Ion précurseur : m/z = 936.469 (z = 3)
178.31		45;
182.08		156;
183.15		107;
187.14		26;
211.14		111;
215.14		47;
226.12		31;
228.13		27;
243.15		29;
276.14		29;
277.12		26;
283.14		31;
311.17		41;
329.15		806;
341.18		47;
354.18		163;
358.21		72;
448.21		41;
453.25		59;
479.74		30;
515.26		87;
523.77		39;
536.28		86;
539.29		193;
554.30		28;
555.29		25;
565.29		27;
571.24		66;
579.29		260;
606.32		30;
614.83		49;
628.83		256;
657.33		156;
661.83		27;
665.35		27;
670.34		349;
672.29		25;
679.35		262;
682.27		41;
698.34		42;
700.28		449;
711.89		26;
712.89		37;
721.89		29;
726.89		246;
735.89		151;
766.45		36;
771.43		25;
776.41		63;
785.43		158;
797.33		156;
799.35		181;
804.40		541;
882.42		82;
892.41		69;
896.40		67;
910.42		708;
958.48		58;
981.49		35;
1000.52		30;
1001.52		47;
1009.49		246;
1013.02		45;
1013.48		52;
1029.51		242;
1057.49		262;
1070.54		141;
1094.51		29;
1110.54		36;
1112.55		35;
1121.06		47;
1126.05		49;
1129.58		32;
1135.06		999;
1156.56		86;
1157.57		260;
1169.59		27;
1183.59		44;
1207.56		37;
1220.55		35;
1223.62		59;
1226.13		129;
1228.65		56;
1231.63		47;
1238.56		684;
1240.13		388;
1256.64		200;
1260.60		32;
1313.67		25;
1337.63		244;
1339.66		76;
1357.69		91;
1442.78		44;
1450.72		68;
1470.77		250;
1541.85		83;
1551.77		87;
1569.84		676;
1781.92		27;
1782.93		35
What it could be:
1. GGRIGSEFPGAQVTIVPDKDDEPIFY, 99%
Modified residues: none; Monoisotopic mass: 2806.3814 Da; Share of listed intensity explained: 75%; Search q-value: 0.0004; Protein's organism: Homo sapiens; Measured neutral mass: 2806.385 Da; Cleavage: one end was not made by the enzyme
Annotation: 182.08 [y1+] | 183.15 [int. PI-CO] | 187.14 [int. TI-CO] | 211.14 [int. PI] | 215.14 [int. TI] | 226.12 [int. PGA] | 228.13 [int. QV] | 277.12 [int. EF] | 329.15 [y2+] | 341.18 [int. PDK] | 354.18 [int. PGAQ] | 358.21 [int. PIF] | 453.25 [int. PGAQV] | 479.74 [b10++] | 515.26 [b11++] | 539.29 [y4+] | 554.30 [int. PGAQVT] | 571.24 [int. PDKDD] | 579.29 [b12++] | 628.83 [b13++] | 657.33 [b7+] | 670.34 [b14-H2O++] | 679.35 [b14++] | 700.28 [int. PDKDDE] | 726.89 [b15-H2O++] | 735.89 [b15++] | 776.41 [b16-H2O++] | 785.43 [b16++] | 804.40 [b8+] | 958.48 [b10+] | 1001.52 [a11+] | 1013.02 [b20++] | 1029.51 [b11+] | 1070.54 [b21++] | 1126.05 [b22-H2O++] | 1129.58 [a12+] | 1135.06 [b22++] | 1157.57 [b12+] | 1183.59 [b23++] | 1220.55 [y10-H2O+] | 1228.65 [a13+] | 1231.63 [b24-NH3++] | 1238.56 [y10+] | 1240.13 [b24++] | 1256.64 [b13+] | 1313.67 [b25++] | 1337.63 [y11+] | 1357.69 [b14+] | 1442.78 [a15+] | 1450.72 [y12+] | 1470.77 [b15+] | 1541.85 [a16+] | 1551.77 [y13+] | 1569.84 [b16+] | 1781.92 [b18+] | 1782.93 [b18+ M+1]

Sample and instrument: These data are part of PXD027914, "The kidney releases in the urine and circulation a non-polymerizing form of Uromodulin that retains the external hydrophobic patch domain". The sample was obtained from Homo sapiens. Sample conditions: method: Orbitrap Fusion Lumos, chymotrypsin digest, EThcD. The digestion used chymotrypsin. Fragmented by HCD.